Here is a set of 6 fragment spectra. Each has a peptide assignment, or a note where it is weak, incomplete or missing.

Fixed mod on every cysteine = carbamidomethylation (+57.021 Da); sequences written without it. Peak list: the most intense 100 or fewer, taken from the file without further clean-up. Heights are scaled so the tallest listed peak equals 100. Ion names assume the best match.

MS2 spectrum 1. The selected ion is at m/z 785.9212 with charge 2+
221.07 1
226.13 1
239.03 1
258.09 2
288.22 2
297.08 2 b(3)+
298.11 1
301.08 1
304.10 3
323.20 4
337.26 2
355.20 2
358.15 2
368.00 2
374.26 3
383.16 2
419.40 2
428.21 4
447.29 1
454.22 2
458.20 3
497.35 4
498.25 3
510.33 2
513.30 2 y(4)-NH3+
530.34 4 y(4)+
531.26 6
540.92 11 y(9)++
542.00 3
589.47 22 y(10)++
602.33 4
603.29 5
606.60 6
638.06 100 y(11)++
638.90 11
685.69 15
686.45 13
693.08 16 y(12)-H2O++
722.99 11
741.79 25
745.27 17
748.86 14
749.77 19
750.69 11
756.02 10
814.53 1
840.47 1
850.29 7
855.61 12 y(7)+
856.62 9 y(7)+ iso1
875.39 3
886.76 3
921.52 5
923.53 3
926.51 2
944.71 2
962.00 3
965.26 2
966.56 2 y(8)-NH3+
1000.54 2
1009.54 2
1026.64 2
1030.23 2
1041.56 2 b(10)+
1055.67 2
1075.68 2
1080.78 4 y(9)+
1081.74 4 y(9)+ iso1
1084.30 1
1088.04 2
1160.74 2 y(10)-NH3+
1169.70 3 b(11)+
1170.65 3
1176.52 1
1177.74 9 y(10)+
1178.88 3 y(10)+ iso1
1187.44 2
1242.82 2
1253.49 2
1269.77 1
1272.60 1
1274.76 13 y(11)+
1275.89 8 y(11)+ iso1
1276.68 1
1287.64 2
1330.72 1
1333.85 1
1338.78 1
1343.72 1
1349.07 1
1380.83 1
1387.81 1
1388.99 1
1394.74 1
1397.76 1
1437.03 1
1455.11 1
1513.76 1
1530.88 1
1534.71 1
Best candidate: APQPPPQPLDQNLR
ID confidence: very likely, 95%
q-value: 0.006; Measured neutral mass: 1569.828 Da; Residues the ladder does not order: A1-Q3, P6-Q7, P8-D10, N12-R14

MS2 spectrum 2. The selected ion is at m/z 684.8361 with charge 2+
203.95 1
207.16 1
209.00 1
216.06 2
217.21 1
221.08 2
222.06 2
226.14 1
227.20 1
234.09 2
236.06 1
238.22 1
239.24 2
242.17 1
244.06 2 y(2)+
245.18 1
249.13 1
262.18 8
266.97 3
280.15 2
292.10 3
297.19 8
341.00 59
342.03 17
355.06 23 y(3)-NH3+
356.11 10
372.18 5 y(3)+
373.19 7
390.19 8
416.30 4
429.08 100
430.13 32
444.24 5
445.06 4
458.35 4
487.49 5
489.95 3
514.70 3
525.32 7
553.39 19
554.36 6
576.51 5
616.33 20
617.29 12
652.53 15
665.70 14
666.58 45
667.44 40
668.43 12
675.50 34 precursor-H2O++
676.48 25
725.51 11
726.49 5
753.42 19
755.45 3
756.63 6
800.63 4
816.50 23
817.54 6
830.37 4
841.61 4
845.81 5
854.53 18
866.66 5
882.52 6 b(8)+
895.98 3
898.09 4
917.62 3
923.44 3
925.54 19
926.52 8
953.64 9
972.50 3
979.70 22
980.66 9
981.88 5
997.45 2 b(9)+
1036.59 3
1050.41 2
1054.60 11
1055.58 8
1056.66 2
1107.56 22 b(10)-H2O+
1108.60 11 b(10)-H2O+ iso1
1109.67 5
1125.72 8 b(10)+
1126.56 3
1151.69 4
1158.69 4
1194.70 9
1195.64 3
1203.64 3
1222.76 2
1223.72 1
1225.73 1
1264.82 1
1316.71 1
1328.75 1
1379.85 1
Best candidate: LELDGEQPDQPK
ID confidence: toss-up, 50%
Runners-up: another sequence or form, toss-up, 50%
Measured neutral mass: 1367.658 Da

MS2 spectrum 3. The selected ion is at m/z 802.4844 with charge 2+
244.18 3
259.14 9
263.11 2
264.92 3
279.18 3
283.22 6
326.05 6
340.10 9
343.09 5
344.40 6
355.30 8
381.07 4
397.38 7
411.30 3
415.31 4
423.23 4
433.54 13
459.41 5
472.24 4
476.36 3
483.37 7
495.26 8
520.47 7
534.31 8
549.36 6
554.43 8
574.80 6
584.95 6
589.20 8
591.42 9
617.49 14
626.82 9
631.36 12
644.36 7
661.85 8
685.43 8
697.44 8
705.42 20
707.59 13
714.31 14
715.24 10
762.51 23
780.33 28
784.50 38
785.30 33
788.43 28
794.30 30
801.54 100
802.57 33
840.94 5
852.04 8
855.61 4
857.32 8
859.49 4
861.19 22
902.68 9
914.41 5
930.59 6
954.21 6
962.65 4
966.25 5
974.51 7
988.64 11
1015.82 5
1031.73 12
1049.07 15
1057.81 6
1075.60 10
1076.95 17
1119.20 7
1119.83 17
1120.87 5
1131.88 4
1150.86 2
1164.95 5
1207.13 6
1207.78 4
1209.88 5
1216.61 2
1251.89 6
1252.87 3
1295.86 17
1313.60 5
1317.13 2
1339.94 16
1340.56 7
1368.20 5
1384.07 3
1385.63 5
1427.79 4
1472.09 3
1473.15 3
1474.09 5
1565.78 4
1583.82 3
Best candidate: not identified
Measured neutral mass: 1602.954 Da

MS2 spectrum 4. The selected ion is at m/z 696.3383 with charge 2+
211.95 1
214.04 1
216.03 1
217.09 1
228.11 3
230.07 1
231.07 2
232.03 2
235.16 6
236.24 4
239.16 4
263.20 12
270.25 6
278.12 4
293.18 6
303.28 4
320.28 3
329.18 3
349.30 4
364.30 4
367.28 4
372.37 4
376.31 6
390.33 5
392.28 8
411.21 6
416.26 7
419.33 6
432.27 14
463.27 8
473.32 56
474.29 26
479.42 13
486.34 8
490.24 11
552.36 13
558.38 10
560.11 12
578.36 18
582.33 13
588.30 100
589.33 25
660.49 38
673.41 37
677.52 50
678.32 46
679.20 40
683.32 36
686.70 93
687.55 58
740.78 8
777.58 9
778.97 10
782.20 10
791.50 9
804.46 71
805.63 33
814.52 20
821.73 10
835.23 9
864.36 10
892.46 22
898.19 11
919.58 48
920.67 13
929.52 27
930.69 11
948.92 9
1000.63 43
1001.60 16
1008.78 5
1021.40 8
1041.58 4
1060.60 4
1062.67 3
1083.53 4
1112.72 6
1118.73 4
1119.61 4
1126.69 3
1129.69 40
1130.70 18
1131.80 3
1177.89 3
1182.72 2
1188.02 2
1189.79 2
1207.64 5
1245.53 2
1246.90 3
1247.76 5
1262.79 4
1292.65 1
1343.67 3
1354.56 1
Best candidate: no confident match
Measured neutral mass: 1390.662 Da

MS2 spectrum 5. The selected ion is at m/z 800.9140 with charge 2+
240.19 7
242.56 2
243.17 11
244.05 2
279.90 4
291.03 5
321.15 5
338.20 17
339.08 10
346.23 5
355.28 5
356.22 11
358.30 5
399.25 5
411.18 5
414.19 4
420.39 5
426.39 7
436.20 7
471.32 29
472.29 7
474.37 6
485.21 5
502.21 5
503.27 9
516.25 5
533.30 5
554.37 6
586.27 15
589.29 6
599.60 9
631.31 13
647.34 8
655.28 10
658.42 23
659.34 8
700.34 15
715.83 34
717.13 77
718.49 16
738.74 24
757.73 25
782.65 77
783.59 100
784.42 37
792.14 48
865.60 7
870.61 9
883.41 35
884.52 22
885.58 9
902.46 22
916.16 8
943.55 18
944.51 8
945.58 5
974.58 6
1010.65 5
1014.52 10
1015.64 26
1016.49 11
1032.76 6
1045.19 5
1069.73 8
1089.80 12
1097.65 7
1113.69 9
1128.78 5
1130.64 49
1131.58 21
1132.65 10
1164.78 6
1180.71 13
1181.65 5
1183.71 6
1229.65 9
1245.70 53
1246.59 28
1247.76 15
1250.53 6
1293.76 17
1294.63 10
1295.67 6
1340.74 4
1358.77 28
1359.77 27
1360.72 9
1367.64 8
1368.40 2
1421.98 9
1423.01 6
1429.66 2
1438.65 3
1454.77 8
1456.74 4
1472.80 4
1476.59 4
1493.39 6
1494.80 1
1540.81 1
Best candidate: none found
Measured neutral mass: 1599.813 Da

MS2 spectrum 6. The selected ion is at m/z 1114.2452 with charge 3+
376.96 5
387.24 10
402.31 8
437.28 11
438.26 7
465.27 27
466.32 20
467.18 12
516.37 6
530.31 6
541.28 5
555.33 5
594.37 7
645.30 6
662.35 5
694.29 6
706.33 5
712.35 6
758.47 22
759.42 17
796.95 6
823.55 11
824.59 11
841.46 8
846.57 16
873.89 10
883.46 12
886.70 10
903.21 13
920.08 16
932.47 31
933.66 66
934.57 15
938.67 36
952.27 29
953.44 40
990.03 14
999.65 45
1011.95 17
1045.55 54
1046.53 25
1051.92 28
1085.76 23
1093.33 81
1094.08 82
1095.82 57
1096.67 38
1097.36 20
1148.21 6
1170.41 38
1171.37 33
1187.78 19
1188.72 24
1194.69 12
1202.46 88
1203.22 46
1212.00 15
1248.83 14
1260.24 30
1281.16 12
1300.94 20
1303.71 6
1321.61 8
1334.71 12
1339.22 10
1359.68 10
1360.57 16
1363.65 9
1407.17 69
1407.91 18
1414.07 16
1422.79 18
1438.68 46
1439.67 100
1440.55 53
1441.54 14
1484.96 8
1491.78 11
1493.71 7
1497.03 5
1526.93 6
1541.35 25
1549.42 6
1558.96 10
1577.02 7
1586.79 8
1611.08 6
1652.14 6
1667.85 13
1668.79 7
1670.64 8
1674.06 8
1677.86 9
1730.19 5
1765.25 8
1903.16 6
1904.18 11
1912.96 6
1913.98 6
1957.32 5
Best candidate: no peptide assigned
Measured neutral mass: 3339.714 Da

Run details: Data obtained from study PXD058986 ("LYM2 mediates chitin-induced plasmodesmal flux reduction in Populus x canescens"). Sample: Populus tremula x Populus alba. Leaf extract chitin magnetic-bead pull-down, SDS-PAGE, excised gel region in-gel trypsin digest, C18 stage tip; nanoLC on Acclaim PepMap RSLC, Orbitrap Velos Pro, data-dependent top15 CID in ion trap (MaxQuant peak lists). enzyme=trypsin. Instrument: LTQ Orbitrap Velos. Low-resolution MS/MS; allow 0.5 m/z on fragment masses.